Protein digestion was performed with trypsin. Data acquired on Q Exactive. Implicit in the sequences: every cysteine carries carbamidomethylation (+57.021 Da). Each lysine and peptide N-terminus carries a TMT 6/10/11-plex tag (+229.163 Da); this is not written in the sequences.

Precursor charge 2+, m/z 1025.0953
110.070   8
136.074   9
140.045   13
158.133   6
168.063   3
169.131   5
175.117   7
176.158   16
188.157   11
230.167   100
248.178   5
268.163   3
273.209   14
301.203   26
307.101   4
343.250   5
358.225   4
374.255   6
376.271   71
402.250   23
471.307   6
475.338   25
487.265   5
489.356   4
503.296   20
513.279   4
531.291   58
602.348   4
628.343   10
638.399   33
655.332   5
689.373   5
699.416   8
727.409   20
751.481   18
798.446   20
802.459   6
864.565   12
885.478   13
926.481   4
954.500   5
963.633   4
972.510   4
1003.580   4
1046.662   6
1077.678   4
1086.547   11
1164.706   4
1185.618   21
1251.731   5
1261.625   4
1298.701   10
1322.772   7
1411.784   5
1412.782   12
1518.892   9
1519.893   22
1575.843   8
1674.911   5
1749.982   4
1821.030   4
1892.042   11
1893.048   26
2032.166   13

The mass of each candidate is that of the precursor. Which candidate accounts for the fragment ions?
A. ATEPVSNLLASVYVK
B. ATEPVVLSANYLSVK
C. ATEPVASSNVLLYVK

C - ATEPVASSNVLLYVK.

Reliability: 99%
Fragment annotation: 376.271 [y1] | 475.338 [y2] | 638.399 [y3] | 751.481 [y4] | 864.565 [y5] | 963.633 [y6] | 1077.678 [y7] | 1164.706 [y8] | 1251.731 [y9] | 1322.772 [y10] | 1518.892 [y12] | 301.203 [b1] | 402.250 [b2] | 531.291 [b3] | 628.343 [b4] | 727.409 [b5] | 798.446 [b6] | 885.478 [b7] | 972.510 [b8] | 1086.547 [b9] | 1185.618 [b10] | 1298.701 [b11] | 1411.784 [b12] | 513.279 [b3-H2O] | 954.500 [b8-H2O] | 273.209 [a1] | 374.255 [a2] | 503.296 [a3] | 699.416 [a5] | 268.163 [int. PVA] | 136.074 [imm(Y)] | 230.167 [tag ion]